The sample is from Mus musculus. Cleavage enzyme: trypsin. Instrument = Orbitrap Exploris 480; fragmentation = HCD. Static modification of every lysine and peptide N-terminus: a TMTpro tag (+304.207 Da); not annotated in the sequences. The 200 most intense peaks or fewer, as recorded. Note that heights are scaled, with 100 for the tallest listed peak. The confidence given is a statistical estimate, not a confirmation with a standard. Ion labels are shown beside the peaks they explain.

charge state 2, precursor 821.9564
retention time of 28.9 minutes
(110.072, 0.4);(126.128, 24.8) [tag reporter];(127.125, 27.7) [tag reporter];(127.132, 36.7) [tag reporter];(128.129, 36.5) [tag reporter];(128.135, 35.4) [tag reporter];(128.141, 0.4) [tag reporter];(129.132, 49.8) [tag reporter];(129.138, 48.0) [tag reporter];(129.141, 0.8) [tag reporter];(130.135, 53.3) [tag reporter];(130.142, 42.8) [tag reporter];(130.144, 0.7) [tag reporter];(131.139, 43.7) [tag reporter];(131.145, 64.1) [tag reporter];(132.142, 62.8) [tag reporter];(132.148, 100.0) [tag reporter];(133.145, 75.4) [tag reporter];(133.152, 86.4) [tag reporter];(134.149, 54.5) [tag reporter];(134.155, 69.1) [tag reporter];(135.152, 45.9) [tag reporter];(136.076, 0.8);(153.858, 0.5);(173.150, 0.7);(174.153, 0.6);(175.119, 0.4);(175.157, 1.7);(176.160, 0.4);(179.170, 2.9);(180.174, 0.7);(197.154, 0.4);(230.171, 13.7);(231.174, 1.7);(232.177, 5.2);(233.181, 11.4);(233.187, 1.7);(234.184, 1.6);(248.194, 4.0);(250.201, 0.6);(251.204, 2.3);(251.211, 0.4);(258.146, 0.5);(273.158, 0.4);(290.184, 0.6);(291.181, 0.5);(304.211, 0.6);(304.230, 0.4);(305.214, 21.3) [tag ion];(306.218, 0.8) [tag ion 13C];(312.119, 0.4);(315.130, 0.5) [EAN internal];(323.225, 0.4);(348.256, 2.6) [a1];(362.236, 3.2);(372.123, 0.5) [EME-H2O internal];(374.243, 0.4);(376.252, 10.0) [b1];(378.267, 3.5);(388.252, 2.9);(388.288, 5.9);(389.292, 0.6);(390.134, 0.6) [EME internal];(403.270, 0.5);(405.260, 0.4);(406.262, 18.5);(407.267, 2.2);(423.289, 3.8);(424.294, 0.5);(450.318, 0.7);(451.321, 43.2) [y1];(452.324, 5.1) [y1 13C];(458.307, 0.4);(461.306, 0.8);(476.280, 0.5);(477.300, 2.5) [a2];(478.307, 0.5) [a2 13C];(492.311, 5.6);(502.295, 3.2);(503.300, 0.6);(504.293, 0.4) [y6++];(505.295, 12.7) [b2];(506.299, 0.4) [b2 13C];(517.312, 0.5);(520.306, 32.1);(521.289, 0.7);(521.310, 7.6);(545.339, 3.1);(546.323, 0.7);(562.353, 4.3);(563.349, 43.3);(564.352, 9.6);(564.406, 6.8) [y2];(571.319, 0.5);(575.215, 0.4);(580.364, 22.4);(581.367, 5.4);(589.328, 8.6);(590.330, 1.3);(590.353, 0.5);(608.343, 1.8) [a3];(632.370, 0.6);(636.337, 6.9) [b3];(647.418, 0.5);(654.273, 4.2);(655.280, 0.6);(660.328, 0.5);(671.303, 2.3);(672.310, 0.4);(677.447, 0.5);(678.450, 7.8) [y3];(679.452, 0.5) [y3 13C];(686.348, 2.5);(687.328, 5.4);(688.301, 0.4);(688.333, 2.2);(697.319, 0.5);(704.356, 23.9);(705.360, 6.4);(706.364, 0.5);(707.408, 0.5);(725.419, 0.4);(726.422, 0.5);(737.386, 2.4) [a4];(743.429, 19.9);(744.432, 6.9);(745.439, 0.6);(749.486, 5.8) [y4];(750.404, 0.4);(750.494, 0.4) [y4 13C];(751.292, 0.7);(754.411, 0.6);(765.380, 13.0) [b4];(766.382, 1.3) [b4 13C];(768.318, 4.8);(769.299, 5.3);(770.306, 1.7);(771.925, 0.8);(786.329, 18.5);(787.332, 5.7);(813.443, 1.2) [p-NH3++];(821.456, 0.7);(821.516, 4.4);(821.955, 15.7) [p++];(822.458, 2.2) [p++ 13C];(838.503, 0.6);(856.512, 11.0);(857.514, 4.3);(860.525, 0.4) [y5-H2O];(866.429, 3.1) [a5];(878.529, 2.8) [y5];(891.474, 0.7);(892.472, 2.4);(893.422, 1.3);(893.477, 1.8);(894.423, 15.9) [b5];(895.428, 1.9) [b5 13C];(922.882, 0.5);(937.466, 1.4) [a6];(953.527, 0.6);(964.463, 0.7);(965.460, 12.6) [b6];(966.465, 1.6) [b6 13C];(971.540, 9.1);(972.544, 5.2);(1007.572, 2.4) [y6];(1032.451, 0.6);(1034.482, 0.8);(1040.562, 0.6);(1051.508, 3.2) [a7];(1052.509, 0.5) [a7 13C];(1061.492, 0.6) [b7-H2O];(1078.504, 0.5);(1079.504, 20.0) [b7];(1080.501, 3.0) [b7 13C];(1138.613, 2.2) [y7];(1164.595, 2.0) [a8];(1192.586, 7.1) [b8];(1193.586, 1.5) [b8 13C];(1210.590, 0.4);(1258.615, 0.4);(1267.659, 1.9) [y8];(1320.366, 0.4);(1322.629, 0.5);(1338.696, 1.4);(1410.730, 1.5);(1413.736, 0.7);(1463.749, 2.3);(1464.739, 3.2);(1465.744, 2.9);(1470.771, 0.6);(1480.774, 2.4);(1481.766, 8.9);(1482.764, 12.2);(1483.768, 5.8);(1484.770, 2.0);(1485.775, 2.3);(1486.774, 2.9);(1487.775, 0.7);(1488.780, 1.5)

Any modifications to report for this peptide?
No reportable modification.

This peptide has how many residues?
It has 9 residues.

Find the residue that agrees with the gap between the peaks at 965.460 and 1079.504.
The match is asparagine (N): gap 114.044, residue mass 114.043.

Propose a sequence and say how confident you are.
#1 AEMEEANIK - 99%

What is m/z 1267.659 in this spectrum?
The signal at m/z 1267.659 corresponds to y8, namely the last 8 residues (EMEEANIK), charge 1+.

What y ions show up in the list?
y1, y2, y3, y4, y5, y6, y7 and y8.

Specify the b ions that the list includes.
b1, b2, b3, b4, b5, b6, b7 and b8.